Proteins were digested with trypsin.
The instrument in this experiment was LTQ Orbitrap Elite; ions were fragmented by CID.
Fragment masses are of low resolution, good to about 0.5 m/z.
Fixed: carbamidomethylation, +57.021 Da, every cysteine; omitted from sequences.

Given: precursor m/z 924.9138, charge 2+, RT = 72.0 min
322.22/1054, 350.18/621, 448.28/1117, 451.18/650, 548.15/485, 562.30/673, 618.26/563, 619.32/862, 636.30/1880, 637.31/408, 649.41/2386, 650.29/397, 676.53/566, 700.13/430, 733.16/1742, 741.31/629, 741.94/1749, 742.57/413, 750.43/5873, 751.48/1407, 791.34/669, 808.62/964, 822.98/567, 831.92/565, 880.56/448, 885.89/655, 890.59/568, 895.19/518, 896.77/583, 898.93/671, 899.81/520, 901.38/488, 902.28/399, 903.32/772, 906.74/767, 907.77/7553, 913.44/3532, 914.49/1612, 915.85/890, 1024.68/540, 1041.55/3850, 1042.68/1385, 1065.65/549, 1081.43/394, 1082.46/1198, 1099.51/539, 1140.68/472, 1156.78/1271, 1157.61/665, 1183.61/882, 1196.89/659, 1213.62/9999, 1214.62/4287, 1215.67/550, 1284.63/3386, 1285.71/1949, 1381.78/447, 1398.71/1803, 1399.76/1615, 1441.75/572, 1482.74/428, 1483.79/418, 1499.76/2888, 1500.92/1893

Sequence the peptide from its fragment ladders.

The neutral mass calculated from the precursor m/z 924.9138 and charge 2+ is 1847.813 Da.

The y-ion series, read from the C-terminus, with a start of 19.018 (water plus a proton):
y(n) 448.28: +429.26 = an unresolved gap
y(n) 562.30: +114.02 = N
y(n) 649.41: +87.11 = S
y(n) 750.43: +101.02 = T
y(n) 913.44: +163.01 = Y
y(n) 1041.55: +128.11 = K/Q
y(n) 1156.78: +115.23 = D
y(n) 1213.62: +56.84 = G
y(n) 1284.63: +71.01 = A
y(n) 1398.71: +114.08 = N
y(n) 1499.76: +101.05 = T
Step from the final y ion to the whole peptide (MH+): 349.06 = a gap that fits W + Y (order open)

Take a proton (1.007) as the start and read the b series from the N-terminus:
b2 350.18: +349.17 = a gap that fits W + Y (order open)
b3 451.18: +101.00 = T
b5 636.30: +185.12 = a gap that fits A + N, or G + K/Q (order open)
b(n) 1099.51: +463.21 = an unresolved gap

That gives [349.17]TNAGD(K/Q)YTSN[429.26]; these steps do not settle the rest.

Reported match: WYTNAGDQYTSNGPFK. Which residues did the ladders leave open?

WY accounts for the 349.17 gap (calc. 349.143).
GPFK accounts for the 429.26 gap (calc. 429.238).
Its calculated mass is 1847.811 Da, and the precursor gives 1847.813.

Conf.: 99%
Ions assigned: 448.28: y4; 562.30: y5; 649.41: y6; 750.43: y7; 913.44: y8; 1041.55: y9; 1156.78: y10; 1213.62: y11; 1284.63: y12; 1398.71: y13; 1499.76: y14; 831.92: y15++; 350.18: b2; 451.18: b3; 636.30: b5; 1099.51: b9; 1482.74: y14-NH3; 548.15: b4-NH3; 618.26: b5-H2O; 619.32: b5-NH3; 791.34: b7-NH3; 1081.43: b9-H2O; 1082.46: b9-NH3; 1183.61: b10-NH3; 1441.75: b13-NH3; 322.22: a2; 915.85: precursor-H2O++; 637.31: b5 isotope; 650.29: y6 isotope; 751.48: y7 isotope; 914.49: y8 isotope; 1042.68: y9 isotope; 1157.61: y10 isotope; 1214.62: y11 isotope; 1285.71: y12 isotope; 1399.76: y13 isotope; 1483.79: y14-NH3 isotope; 1500.92: y14 isotope